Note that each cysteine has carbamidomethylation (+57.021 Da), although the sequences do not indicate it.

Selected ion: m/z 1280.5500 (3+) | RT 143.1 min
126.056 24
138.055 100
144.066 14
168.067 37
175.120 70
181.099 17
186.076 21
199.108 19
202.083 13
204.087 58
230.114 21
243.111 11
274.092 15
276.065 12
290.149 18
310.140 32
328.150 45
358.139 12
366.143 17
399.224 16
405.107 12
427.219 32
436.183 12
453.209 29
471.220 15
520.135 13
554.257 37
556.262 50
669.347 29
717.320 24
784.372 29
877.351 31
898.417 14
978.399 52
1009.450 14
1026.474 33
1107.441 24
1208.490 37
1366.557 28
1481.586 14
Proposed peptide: PTEVELDNQIVTATQSN(deam)ICDEDSATETCYTYDR
Estimated probability: 65%
Other candidates: PTEVELDNQIVTATQ(deam)SNICDEDSATETCYTYDR (25%); PTEVELDNQIVTATQSNICDEDSATETCYTYDR selected as M+1 (5%)
Taxon: Homo sapiens
Precursor neutral mass: 3838.628 Da
Peak labels (top candidate): 175.120 y(1), 290.149 y(2), 453.209 y(3), 554.257 y(4), 717.320 y(5), 877.351 y(6), 978.399 y(7), 1107.441 y(8), 1208.490 y(9), 1366.557 y(11), 1481.586 y(12), 199.108 b(2), 328.150 b(3), 427.219 b(4), 556.262 b(5), 669.347 b(6), 784.372 b(7), 898.417 b(8), 1026.474 b(9), 436.183 y(3)-NH3, 181.099 b(2)-H2O, 310.140 b(3)-H2O, 1009.450 b(9)-NH3, 399.224 a(4), 230.114 internal TQ, 243.111 internal NQ, 276.065 internal CD, 405.107 internal CDE, 471.220 internal LDNQ, 520.135 internal CDED

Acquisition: The analysed material came from Homo sapiens. Recorded for this sample: material: induced sputum supernatant. Precursors were fragmented using HCD.